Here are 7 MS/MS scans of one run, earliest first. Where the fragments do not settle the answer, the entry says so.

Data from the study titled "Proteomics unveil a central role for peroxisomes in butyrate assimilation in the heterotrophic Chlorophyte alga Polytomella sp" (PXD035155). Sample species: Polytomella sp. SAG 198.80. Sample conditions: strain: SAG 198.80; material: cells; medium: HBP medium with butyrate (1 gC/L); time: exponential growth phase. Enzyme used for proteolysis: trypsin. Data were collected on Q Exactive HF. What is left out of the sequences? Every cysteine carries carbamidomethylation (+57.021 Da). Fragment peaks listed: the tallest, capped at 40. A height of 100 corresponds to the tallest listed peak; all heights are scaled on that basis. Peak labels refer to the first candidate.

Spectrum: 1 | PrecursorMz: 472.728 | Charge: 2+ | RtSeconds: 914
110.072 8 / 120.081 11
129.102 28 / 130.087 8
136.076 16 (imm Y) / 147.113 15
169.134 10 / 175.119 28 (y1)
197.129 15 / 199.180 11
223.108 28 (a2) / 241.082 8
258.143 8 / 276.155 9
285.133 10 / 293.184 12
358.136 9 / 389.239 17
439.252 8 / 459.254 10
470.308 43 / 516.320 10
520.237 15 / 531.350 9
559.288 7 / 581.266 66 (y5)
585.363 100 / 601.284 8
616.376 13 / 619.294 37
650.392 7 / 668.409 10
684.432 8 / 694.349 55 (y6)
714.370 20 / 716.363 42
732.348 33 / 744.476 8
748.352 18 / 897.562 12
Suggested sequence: SYLGAYDR
Probability: 0.70
Other candidates: none in contention

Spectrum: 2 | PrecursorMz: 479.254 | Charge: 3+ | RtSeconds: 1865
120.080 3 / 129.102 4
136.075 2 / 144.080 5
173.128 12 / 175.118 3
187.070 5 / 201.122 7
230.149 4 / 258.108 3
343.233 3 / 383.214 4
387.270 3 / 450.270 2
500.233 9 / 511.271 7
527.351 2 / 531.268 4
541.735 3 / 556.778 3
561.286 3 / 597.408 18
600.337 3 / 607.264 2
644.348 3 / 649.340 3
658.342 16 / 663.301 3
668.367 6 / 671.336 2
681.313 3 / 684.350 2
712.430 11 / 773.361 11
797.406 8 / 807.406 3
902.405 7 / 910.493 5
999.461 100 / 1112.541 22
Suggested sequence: not identified

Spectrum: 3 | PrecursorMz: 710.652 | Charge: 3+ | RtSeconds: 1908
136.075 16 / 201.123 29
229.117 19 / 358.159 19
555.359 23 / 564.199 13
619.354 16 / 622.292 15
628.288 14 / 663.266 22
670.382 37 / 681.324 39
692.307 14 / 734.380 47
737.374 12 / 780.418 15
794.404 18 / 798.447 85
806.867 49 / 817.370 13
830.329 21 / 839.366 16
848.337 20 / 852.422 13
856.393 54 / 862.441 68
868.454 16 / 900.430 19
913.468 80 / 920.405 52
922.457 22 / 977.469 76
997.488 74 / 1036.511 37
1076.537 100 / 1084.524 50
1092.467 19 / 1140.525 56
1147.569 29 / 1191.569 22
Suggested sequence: no reliable match

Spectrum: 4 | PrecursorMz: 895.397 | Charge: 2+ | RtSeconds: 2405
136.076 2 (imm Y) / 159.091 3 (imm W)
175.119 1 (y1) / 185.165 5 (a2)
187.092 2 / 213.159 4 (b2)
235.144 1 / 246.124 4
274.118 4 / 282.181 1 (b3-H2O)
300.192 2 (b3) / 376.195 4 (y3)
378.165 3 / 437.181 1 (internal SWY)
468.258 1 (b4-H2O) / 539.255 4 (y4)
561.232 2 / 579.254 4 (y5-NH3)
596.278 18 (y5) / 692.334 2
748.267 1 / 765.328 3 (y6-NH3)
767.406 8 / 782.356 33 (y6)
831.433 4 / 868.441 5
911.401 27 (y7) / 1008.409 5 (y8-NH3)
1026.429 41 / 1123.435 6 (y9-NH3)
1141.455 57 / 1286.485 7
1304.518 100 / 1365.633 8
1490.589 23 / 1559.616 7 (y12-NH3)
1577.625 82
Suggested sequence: LVSWYDNEWGYSNR as its M+1 isotope
Probability: 0.90
Other candidates: none in contention
Matched intensity: 27%
Order taken from the database: L1-V2, W4-N7, S12-N13

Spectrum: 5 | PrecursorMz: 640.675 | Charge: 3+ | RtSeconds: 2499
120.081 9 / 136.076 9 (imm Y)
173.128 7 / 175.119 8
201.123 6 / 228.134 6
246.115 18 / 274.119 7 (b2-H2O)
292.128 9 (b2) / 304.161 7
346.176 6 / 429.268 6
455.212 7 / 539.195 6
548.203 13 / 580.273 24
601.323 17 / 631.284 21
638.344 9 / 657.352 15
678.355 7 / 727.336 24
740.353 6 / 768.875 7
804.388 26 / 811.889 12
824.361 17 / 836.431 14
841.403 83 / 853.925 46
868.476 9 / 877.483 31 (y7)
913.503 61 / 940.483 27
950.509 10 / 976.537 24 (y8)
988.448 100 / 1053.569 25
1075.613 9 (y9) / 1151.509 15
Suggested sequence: YQVPEDIVVSSWIEKK
Probability: 0.75
Other candidates: none in contention

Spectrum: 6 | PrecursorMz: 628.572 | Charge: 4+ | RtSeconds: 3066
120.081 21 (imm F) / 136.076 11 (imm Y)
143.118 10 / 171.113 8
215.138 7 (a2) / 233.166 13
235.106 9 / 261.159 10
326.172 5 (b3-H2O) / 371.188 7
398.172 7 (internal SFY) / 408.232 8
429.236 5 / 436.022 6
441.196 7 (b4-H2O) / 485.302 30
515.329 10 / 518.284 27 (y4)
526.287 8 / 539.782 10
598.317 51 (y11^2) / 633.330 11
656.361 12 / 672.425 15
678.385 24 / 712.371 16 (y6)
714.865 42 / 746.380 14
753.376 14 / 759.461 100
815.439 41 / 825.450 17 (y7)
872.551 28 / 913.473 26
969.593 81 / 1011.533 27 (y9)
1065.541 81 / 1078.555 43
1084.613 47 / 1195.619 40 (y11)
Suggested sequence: EITDLFSFYSLPSSVLGHPHHK
Probability: 0.60
Other candidates: none in contention

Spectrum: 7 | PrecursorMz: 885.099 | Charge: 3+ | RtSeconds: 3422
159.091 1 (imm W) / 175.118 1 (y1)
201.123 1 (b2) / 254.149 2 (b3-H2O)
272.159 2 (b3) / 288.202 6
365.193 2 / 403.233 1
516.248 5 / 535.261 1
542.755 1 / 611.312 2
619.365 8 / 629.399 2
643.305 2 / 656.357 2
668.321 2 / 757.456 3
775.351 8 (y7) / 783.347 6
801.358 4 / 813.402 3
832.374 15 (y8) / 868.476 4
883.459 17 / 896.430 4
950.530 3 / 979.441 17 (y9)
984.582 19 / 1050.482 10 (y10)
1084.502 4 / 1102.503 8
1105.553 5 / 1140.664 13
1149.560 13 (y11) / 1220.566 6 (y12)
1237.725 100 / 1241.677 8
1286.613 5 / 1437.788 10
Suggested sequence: SIAIFESAPTETWAVAFGPSTEEGR
Probability: 0.90
Other candidates: none in contention
Matched intensity: 23%
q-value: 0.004
Order taken from the database: S1-I2, I4-W13, P19-G24